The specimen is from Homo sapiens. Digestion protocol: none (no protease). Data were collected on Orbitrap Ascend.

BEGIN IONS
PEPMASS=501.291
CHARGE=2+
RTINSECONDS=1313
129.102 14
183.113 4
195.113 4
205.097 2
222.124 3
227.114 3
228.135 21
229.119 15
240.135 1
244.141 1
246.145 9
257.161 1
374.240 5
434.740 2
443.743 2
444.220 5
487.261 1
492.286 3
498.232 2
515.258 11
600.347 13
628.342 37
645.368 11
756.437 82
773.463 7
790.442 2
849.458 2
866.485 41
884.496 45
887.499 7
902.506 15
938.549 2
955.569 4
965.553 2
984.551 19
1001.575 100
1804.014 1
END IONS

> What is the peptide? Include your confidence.
SRAEAIKQV
Certainty: high, 99%

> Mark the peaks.
| m/z | ion |
|---|---|
| 227.114 | b2-NH3 |
| 228.135 | y2-H2O |
| 229.119 | y2-NH3 |
| 244.141 | b2 |
| 246.145 | y2 |
| 257.161 | internal KQ |
| 374.240 | y3 |
| 444.220 | b4 |
| 487.261 | a5 |
| 492.286 | parent-H2O^2 |
| 498.232 | b5-NH3 |
| 515.258 | b5 |
| 600.347 | a6 |
| 628.342 | b6 |
| 756.437 | b7 |
| 866.485 | b8-H2O |
| 884.496 | b8 |
| 1001.575 | parent |

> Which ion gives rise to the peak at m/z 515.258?
m/z 515.258 is assigned as b5, that is, the first 5 residues (SRAEA), charge 1+.

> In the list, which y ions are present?
y2 and y3.

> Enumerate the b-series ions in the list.
b2, b4, b5, b6, b7 and b8.